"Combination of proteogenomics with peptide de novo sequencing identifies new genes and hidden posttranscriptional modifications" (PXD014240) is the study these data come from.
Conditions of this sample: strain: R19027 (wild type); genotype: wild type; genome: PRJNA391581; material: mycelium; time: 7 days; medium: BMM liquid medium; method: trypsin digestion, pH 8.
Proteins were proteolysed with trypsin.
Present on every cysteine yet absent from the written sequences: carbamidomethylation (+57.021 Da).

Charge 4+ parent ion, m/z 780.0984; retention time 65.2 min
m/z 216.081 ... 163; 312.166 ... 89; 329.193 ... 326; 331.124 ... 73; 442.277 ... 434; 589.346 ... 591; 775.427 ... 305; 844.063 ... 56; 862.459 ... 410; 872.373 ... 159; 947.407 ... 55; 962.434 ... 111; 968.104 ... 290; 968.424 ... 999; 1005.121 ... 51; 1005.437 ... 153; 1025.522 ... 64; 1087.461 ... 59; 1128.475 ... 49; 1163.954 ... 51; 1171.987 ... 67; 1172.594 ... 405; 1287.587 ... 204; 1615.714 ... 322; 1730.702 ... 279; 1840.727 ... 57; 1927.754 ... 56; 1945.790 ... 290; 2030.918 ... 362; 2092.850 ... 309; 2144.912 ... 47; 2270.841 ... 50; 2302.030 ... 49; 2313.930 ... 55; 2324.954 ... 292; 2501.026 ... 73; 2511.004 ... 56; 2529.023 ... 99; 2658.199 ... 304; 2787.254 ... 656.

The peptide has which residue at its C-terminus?
The residue is arginine (R).

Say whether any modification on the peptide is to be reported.
Nope.

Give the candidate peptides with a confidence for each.
* SQDEEQVRDHYDRGDDFYSWFLGPR | 0.99

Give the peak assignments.
2787.254 is y22; 589.346 is y5; 442.277 is y4; 862.459 is y7; 1172.594 is y9; 2030.918 is y16; 329.193 is y3; 2092.850 is b17; 775.427 is y6; 2658.199 is y21; 2324.954 is b19-H2O; 1945.790 is b16; 968.104 is y23^3; 2529.023 is b20; 312.166 is y3-NH3; 331.124 is b3; 2501.026 is a20; 1171.987 is b19^2; 1025.522 is y8; 1087.461 is b9; 2511.004 is b20-H2O; 1927.754 is b16-H2O; 1128.475 is b18^2; 2302.030 is y18

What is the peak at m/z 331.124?
m/z 331.124: b3, the first 3 residues (SQD), charge 1+.